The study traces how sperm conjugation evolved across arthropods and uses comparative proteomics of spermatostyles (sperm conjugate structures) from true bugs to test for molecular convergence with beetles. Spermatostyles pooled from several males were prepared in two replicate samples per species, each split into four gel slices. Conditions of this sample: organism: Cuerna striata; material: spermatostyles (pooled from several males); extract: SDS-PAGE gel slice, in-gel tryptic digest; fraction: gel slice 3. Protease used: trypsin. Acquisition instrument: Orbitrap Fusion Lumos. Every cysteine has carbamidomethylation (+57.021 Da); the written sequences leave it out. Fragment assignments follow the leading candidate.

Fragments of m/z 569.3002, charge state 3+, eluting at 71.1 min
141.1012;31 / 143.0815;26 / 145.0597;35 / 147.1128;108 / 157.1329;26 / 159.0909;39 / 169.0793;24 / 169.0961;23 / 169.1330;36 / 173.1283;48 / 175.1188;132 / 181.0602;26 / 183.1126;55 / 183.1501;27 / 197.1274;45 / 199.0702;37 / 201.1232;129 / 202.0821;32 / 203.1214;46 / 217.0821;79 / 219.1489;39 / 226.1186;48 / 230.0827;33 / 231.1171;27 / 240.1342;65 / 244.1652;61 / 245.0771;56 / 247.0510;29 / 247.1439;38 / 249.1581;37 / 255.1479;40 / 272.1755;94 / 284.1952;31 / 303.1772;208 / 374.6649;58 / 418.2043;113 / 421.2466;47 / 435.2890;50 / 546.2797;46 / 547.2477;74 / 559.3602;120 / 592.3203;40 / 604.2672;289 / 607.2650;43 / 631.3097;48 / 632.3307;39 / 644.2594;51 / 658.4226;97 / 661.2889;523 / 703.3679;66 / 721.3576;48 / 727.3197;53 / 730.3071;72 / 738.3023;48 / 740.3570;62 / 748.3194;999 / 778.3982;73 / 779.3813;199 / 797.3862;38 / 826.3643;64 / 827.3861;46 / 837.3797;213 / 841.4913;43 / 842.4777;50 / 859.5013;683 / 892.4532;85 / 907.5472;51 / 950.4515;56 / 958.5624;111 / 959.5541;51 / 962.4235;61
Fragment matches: 748.3194 -> y8 | 859.5013 -> b9 | 661.2889 -> y7 | 604.2672 -> y6 | 303.1772 -> y3 | 175.1188 -> y1 | 559.3602 -> b5 | 418.2043 -> y4 | 958.5624 -> b10 | 658.4226 -> b6 | 217.0821 -> internal-ED-CO | 547.2477 -> y5 | 730.3071 -> y8-H2O | 374.6649 -> y8 2+ | 245.0771 -> internal-ED | 644.2594 -> y7-NH3 | 842.4777 -> b9-NH3 | 421.2466 -> b9-H2O 2+ | 841.4913 -> b9-H2O | 219.1489 -> internal-FV-CO | 247.1439 -> internal-FV | 145.0597 -> internal-GS | 202.0821 -> internal-GSG | 141.1012 -> b3-H2O 2+ | 284.1952 -> internal-GLL | 169.0961 -> b2-NH3
Top candidate: KGLLFVGSGVSGGEDGAR
Certainty: 0.99
Modifications: none
Error: -0.4 ppm
Share of listed intensity explained: 61%
Bonds covered: 10 of 17
Precursor neutral mass: 1704.879 Da
Residues the ladder does not order: K1-F5, G7-G9, G16-A17